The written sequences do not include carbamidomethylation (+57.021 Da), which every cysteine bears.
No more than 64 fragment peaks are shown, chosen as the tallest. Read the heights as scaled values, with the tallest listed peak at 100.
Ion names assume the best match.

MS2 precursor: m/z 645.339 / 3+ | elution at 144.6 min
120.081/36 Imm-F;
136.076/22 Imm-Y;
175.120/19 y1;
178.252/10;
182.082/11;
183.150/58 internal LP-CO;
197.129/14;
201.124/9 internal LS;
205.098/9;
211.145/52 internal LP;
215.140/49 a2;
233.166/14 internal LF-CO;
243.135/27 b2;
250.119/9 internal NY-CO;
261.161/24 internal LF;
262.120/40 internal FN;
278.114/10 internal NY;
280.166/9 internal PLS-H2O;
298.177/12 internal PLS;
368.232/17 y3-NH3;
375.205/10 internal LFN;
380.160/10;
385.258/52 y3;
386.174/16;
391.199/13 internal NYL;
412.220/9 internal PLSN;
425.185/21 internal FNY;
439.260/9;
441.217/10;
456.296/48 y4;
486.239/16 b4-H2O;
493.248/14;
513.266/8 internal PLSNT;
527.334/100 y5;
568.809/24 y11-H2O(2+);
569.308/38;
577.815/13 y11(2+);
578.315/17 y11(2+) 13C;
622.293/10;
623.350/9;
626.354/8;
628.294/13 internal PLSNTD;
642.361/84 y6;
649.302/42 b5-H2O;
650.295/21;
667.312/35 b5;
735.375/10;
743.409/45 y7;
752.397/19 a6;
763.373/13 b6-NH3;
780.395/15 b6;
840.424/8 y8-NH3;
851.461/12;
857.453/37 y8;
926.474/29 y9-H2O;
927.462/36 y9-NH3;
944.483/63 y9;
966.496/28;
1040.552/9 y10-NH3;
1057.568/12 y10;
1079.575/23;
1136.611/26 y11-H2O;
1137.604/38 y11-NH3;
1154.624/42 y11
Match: ELFNYLPLSNTDAAPIR
Chance of being right: 0.99
Modifications: none
Matched intensity: 83%
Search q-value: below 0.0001
Protein match: Propionyl-CoA carboxylase beta chain, mitochondrial (pccb-1, Q20676)
Protein positions: 269-285
Organism: Caenorhabditis elegans
Precursor neutral mass: 1932.995 Da
Order not fixed by the main ion series: E1-L2, F3-Y5, P15-I16

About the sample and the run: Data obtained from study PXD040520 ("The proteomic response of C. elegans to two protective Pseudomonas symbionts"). Source organism: Caenorhabditis elegans. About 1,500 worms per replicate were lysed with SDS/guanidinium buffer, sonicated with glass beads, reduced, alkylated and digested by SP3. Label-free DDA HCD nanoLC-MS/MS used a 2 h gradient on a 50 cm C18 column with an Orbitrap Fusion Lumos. Protease used: trypsin. Instrument = Orbitrap Fusion Lumos; fragmentation = HCD.